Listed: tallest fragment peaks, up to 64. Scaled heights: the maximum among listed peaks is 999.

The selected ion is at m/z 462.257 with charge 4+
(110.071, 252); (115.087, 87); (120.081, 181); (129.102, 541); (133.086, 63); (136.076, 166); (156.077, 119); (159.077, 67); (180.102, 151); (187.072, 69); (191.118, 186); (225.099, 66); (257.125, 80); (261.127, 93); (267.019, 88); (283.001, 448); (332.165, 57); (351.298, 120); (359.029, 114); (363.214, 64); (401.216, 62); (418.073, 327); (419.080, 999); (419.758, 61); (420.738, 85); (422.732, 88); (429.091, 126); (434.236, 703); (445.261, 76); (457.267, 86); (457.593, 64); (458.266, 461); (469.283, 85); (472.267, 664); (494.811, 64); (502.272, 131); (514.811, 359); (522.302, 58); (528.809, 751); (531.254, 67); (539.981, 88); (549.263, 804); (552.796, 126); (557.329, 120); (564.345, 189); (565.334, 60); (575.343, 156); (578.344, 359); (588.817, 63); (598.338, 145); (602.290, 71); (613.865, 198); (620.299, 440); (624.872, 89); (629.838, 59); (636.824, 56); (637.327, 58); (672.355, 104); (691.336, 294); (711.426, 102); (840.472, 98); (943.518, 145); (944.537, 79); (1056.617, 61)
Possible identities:
  AFKFRHGVIVAADSRAT: 0.90
Modified residues: none
Calculated mass: 1845.0009 Da
Explained intensity: 44%
Bonds covered: 7 of 16
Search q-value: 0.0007
Protein: Proteasome subunit beta type-5 (PSMB5, P28074)
Observed mass: 1844.999 Da
Order not fixed by the main ion series: A1-G7, S14-T17
Assigned peaks: Imm-H = 110.071; Imm-F = 120.081; internal AD-CO = 159.077; internal AD = 187.072; a2 = 191.118; b7(2+) = 422.732; y4 = 434.236; b8(2+) = 472.267; b9(2+) = 528.809; y5-H2O = 531.254; y5 = 549.263; b10(2+) = 578.344; y6-H2O = 602.290; b11(2+) = 613.865; y6 = 620.299; y7 = 691.336; b8 = 943.518; b9 = 1056.617
Another precursor seems to contribute: KTLDVDATYEIAKRSH, charge 4, m/z 462.50; its peaks: y1 = 156.077; b5 = 557.329; y5 = 598.338; b6 = 672.355; y6 = 711.426; y7 = 840.472

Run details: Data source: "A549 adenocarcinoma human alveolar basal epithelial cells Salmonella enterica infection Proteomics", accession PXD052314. Species listed for the study: Escherichia coli and Homo sapiens. Sample details: strain: A549; material: cells. Digestion: none; peptides measured without protease treatment. Fragment spectra were generated by HCD and measured on Orbitrap Exploris 480.